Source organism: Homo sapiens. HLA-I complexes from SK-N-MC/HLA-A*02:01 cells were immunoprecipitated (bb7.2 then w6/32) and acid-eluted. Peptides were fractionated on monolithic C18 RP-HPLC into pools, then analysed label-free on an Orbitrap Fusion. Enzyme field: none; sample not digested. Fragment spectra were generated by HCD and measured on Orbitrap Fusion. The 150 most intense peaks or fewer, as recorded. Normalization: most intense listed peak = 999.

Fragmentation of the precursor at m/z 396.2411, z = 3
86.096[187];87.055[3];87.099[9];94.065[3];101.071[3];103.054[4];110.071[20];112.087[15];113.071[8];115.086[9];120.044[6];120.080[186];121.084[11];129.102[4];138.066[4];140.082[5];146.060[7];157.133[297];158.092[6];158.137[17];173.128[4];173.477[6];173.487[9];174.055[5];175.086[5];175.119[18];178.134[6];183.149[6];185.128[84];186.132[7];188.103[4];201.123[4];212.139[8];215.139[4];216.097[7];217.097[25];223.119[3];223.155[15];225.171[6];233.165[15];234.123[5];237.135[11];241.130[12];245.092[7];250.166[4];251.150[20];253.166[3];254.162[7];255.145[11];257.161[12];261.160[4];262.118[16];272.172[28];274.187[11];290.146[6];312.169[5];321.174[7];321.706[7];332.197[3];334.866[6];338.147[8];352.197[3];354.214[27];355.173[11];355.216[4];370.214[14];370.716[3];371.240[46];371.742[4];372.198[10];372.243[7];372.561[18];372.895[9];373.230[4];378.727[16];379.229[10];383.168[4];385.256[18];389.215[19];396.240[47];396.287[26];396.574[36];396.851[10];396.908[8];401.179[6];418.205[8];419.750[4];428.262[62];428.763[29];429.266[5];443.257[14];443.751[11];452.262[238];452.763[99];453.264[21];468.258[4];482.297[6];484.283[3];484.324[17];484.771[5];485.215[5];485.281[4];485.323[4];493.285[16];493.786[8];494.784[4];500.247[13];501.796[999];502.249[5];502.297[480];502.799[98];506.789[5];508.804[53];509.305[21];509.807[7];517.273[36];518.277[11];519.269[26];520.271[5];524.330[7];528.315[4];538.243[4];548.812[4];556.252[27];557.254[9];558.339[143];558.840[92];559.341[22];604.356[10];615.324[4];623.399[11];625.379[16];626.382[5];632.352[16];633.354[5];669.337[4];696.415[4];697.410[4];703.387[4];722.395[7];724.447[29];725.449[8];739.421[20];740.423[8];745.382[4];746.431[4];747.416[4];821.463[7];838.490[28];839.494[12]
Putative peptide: ALFNTRIPRV
How sure: 99%
Mods: none
Calculated monoisotopic mass: 1185.6982 Da
Precursor mass error: +2.7 ppm
Species: Homo sapiens
Precursor neutral mass: 1185.701 Da
Order taken from the database: N4-R6, R9-V10
Peaks accounted for: 86.096 -> L/I immonium, 87.055 -> N immonium, 87.099 -> L/I immonium M+1, 112.087 -> R-NH3 immonium, 120.080 -> F immonium, 121.084 -> F immonium M+1, 157.133 -> a2, 158.137 -> a2 M+1, 185.128 -> b2, 186.132 -> b2 M+1, 188.103 -> internal NT-CO, 216.097 -> internal NT, 233.165 -> internal LF-CO, 234.123 -> internal FN-CO, 254.162 -> internal PR, 257.161 -> y2-NH3, 261.160 -> internal LF, 262.118 -> internal FN, 274.187 -> y2, 332.197 -> b3, 334.866 -> y8^3+, 352.197 -> b6^2+, 354.214 -> y3-NH3, 355.216 -> y3-NH3 M+1, 371.240 -> y3, 372.198 -> internal NTR, 372.243 -> y3 M+1, 372.561 -> y9^3+, 372.895 -> y9^3+ M+1, 373.230 -> y9^3+ M+2, 396.240 -> precursor^3+, 396.574 -> precursor^3+ M+1, 396.908 -> precursor^3+ M+2, 419.750 -> y7-NH3^2+, 428.262 -> y7^2+, 428.763 -> y7^2+ M+1, 429.266 -> y7^2+ M+2, 484.324 -> y4, 485.281 -> internal NTRI, 493.285 -> y8-NH3^2+, 493.786 -> y8-NH3^2+ M+1, 501.796 -> y8^2+, 502.297 -> y8^2+ M+1, 502.799 -> y8^2+ M+2, 519.269 -> internal FNTR, 520.271 -> internal FNTR M+1, 558.339 -> y9^2+, 558.840 -> y9^2+ M+1, 559.341 -> y9^2+ M+2, 623.399 -> y5-NH3, 703.387 -> b6, 724.447 -> y6-NH3, 725.449 -> y6-NH3 M+1, 838.490 -> y7-NH3, 839.494 -> y7-NH3 M+1